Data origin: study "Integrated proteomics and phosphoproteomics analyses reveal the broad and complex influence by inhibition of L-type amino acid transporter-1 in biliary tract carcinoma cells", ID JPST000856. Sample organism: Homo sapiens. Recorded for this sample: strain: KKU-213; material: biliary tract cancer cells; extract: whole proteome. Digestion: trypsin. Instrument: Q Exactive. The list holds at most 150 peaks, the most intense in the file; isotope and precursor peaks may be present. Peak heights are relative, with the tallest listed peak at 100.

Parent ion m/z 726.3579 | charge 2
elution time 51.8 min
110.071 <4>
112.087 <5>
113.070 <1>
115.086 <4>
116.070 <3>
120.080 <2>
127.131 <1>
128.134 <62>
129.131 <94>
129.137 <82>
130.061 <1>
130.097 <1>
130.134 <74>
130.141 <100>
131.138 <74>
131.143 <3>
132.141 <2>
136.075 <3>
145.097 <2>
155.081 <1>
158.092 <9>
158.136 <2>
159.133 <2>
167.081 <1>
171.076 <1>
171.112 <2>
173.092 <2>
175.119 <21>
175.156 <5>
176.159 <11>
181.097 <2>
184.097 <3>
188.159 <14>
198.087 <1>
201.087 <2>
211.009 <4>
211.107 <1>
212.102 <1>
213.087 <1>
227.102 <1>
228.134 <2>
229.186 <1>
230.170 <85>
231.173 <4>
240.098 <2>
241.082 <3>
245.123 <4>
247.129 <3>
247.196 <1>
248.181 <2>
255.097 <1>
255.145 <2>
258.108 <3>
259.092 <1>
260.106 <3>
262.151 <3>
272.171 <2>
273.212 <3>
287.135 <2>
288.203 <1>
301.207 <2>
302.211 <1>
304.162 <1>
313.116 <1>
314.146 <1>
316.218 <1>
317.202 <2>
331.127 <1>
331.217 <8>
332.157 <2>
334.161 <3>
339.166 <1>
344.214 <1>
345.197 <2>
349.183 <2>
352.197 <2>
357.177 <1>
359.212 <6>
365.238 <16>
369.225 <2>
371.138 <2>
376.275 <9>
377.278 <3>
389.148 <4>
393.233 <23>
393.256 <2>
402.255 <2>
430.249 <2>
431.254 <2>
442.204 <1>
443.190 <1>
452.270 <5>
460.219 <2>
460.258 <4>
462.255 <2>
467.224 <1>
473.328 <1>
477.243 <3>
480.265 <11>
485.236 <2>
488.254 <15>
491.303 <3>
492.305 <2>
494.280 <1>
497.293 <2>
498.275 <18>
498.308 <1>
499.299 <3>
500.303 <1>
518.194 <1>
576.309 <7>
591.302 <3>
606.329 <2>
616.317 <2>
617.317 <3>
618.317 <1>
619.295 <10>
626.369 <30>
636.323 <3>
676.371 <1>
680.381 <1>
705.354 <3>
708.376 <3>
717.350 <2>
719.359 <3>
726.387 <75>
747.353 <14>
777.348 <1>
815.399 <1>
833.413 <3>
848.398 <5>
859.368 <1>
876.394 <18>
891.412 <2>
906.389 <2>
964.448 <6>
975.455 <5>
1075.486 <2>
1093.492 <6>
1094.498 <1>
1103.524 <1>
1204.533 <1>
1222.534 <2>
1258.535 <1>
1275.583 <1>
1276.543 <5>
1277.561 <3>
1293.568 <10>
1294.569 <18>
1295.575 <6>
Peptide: [TMT6plex]-Q[Deamidated]EMQEVQSSR
Assignment confidence: strong
Modified residues: a TMT 6/10/11-plex tag on the N-terminus and deamidation on Q1
Intensity explained: 65%
Bonds covered: 9 of 9
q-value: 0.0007
Protein match: Heterogeneous nuclear ribonucleoproteins A2/B1 (HNRNPA2B1, P22626)
Position in protein: 191-200
Stretches of unproven order: none
Peak annotations: 175.119: y1; 262.151: y2; 349.183: y3; 477.243: y4; 576.309: y5; 705.354: y6; 833.413: y7; 964.448: y8; 1093.492: y9; 359.212: b1; 488.254: b2; 619.295: b3; 747.353: b4; 876.394: b5; 975.455: b6; 1103.524: b7; 158.092: y1-NH3; 245.123: y2-NH3; 332.157: y3-NH3; 460.219: y4-NH3; 815.399: y7-H2O; 1075.486: y9-H2O; 859.368: b5-NH3; 331.217: a1; 460.258: a2; 591.302: a3; 719.359: a4; 848.398: a5; 717.350: p-H2O 2+; 339.166: internal-QEV-H2O; 357.177: internal-QEV; 371.138: internal-EMQ-H2O; 389.148: internal-EMQ; 485.236: internal-QEVQ; 518.194: internal-EMQE; 112.087: Imm-R-NH3; 230.170: intact tag; 127.131: reporter ion; 128.134: reporter ion; 129.131: reporter ion; 129.137: reporter ion; 130.134: reporter ion; 130.141: reporter ion; 131.138: reporter ion; 131.143: reporter ion; 132.141: reporter ion isotope; 231.173: intact tag isotope; 1094.498: y9 isotope